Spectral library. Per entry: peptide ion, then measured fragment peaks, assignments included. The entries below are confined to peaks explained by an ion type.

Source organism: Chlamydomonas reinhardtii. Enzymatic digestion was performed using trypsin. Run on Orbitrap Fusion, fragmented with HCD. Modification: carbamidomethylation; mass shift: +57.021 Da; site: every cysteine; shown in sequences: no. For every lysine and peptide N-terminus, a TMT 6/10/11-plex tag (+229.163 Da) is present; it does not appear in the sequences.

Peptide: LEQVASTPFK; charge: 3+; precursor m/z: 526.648
(620.398,999) [y3]
(600.357,831) [b3]
(699.426,455) [b4]
(523.345,386) [y2]
(310.703,330) [y3++]
(376.276,330) [y1]
(839.485,279) [b6-H2O]
(770.463,272) [b5]
(472.293,188) [b2]
(857.494,148) [b6]
(102.055,144) [E immonium]
(230.170,107) [tag ion]
(940.529,83) [b7-H2O]
(671.428,67) [a4]
(958.544,51) [b7]
(721.444,48) [y4]
(343.255,47) [b1]
(120.080,37) [F immonium]
(930.549,32) [a7]
(361.227,27) [y4++]
(742.468,25) [a5]
(703.438,19) [y4-H2O]
Assignment confidence: secure, 99%

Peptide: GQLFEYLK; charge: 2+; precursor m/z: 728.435
(804.447,999) [b5]
(230.171,857) [tag ion]
(376.276,851) [y1]
(415.251,694) [b2]
(928.538,686) [y5]
(652.425,640) [y3]
(967.512,632) [b6]
(528.336,609) [b3]
(675.405,510) [b4]
(781.469,506) [y4]
(719.925,443) [precursor-NH3++]
(1080.597,427) [b7]
(489.361,402) [y2]
(1041.622,330) [y6]
(500.341,288) [a3]
(287.192,279) [b1]
(719.432,265) [precursor-H2O++]
(387.256,230) [a2]
(776.454,180) [a5]
(939.514,157) [a6]
(647.409,155) [a4]
(1169.687,101) [y7]
(1052.600,83) [a7]
(259.197,63) [a1]
(763.451,57) [y4-H2O]
(120.081,43) [F immonium]
(136.076,39) [Y immonium]
(1152.663,31) [y7-NH3]
(277.119,24) [int. FE]
Assignment confidence: secure, 99%

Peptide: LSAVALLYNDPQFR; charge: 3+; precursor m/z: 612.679
(671.430,999) [b5]
(547.299,874) [y4]
(784.514,712) [b6]
(939.434,465) [y7]
(600.393,350) [b4]
(776.372,312) [y6]
(136.076,204) [Y immonium]
(897.599,173) [b7]
(501.324,149) [b3]
(1052.518,148) [y8]
(662.327,94) [y5]
(120.081,88) [F immonium]
(175.119,72) [y1]
(530.272,56) [y4-NH3]
(249.160,40) [int. LY-CO]
(759.343,34) [y6-NH3]
(322.188,30) [y2]
(343.255,28) [b1]
(393.140,28) [int. YND]
(756.520,26) [a6]
(572.402,26) [a4]
(226.119,25) [int. PQ]
(643.433,23) [a5]
(278.114,22) [int. YN]
(1035.498,22) [y8-NH3]
(1165.606,21) [y9]
(199.181,21) [int. LL-CO]
(274.153,20) [y4++]
(430.292,20) [b2]
(450.246,19) [y3]
(277.156,13) [int. LY]
(869.605,12) [a7]
(473.328,12) [a3]
(747.391,11) [y13++]
(230.170,11) [tag ion]
(645.301,11) [y5-NH3]
(227.175,10) [int. LL]
Assignment confidence: secure, 99%

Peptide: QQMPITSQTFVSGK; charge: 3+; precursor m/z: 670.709
(520.330,999) [y3]
(617.329,658) [b3]
(619.400,618) [y4]
(827.467,574) [b5]
(433.298,417) [y2]
(928.514,349) [b6]
(766.468,313) [y5]
(867.516,191) [y6]
(486.288,176) [b2]
(1015.547,168) [b7]
(299.135,128) [int. TSQ-H2O]
(120.081,113) [F immonium]
(376.276,100) [y1]
(1226.643,98) [b9-H2O]
(1143.605,80) [b8]
(212.103,78) [int. QT-H2O]
(799.470,74) [a5]
(997.538,68) [b7-H2O]
(230.171,68) [tag ion]
(317.145,58) [int. TSQ]
(589.334,54) [a3]
(312.193,52) [int. PIT]
(910.503,50) [b6-H2O]
(221.128,46) [int. TF-CO]
(1244.653,46) [b9]
(294.182,45) [int. PIT-H2O]
(216.098,42) [int. SQ]
(219.150,41) [int. FV-CO]
(183.150,38) [int. PI-CO]
(249.124,38) [int. TF]
(714.380,38) [b4]
(995.571,25) [y7]
(171.077,25) [int. TS-H2O]
(211.144,24) [int. PI]
(358.230,22) [b1]
(418.195,22) [int. TSQT]
(1082.599,22) [y8]
(230.115,22) [int. QT]
(900.518,21) [a6]
(1125.590,20) [b8-H2O]
(502.319,19) [y3-H2O]
(527.282,18) [int. PITSQ]
(978.549,17) [y7-NH3]
(189.087,17) [int. TS]
(1115.607,16) [a8]
(849.509,16) [y6-H2O]
(247.143,15) [int. FV]
Assignment confidence: secure, 99%

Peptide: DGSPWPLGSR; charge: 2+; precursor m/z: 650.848
(956.496,999) [y9]
(772.384,671) [b5]
(345.197,465) [b1]
(230.170,340) [tag ion]
(744.390,325) [a5]
(489.253,314) [b3]
(812.445,301) [y7]
(529.310,213) [y5]
(175.119,208) [y1]
(512.284,195) [y5-NH3]
(302.146,129) [y3-NH3]
(982.524,126) [b7]
(1126.561,92) [b9]
(158.092,91) [y1-NH3]
(461.257,89) [a3]
(1039.544,74) [b8]
(402.220,69) [b2]
(715.394,68) [y6]
(899.482,59) [y8]
(319.172,47) [y3]
(268.167,39) [int. PLG]
Assignment confidence: secure, 99%

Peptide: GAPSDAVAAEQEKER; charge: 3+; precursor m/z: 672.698
(657.343,999) [b5]
(728.380,799) [b6]
(680.376,790) [y10++]
(829.931,743) [y13++]
(921.484,496) [b14++]
(1189.634,406) [y8]
(230.170,396) [tag ion]
(358.229,391) [b2]
(175.119,322) [y1]
(459.763,306) [y5++]
(1118.602,268) [y7]
(827.450,257) [b7]
(666.696,237) [precursor-H2O+++]
(667.022,214) [precursor-NH3+++]
(330.234,213) [a2]
(865.957,202) [y14++ isotope]
(331.212,200) [y3++]
(898.483,186) [b8]
(1098.570,182) [b10]
(1047.564,177) [y6]
(918.531,171) [y5]
(969.520,153) [b9]
(865.454,143) [y14++]
(595.320,128) [y8++]
(1172.616,126) [y8-NH3]
(287.191,115) [b1]
(1101.573,111) [y7-NH3]
(559.805,109) [y7++]
(901.490,99) [y5-NH3]
(857.461,91) [b13++ isotope]
(790.462,88) [y4]
(773.439,78) [y4-NH3]
(744.411,76) [int. EQEK]
(856.958,75) [b13++]
(1359.735,67) [y10]
(644.863,60) [y9++]
(524.293,58) [y6++]
(661.421,58) [y3]
(644.389,55) [y3-NH3]
(371.155,52) [int. APSD]
(1355.654,50) [b12]
(451.253,49) [y5-NH3++]
(542.321,44) [b4]
(300.120,41) [int. PSD]
Assignment confidence: secure, 99%